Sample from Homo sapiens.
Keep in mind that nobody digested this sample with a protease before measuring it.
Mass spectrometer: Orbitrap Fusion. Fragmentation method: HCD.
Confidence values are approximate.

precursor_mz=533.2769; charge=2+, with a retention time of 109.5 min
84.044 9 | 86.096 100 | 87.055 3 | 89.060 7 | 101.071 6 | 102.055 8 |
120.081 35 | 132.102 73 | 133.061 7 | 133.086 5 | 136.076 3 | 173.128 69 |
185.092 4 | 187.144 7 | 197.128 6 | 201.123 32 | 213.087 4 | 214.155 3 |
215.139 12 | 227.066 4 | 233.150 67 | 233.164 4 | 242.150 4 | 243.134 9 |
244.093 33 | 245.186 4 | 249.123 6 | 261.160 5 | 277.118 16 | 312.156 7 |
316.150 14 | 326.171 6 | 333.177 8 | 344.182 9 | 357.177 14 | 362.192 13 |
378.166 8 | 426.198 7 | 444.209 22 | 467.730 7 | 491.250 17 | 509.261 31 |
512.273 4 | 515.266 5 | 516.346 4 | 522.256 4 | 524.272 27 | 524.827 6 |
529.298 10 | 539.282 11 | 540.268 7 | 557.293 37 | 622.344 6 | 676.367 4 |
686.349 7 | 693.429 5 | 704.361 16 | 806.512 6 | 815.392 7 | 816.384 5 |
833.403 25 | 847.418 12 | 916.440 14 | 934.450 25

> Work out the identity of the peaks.
86.096 Imm-L/I
132.102 y1
173.128 a2
233.150 y2
557.293 b5
120.081 Imm-F
244.093 DQ internal
201.123 b2
509.261 y4
524.272 precursor-18^2
833.403 b7
934.450 b8
444.209 b4
491.250 y4-18
704.361 b6
277.118 FE internal
916.440 b8-18
357.177 LDQ internal
316.150 b3
362.192 y3
215.139 y2-18
847.418 y7-18
539.282 b5-18
529.298 a5
84.044 Imm-E-18
344.182 y3-18
378.166 FET internal
102.055 Imm-E
815.392 b7-18
540.268 b5-17
426.198 b4-18
686.349 b6-18
101.071 Imm-Q
249.123 FE-28 internal
622.344 y5
261.160 IF internal
816.384 b7-17
233.164 IF-28 internal
242.150 QI internal
676.367 a6
214.155 QI-28 internal

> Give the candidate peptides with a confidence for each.
SLDQIFETL
How sure: 99%
Other candidates: none close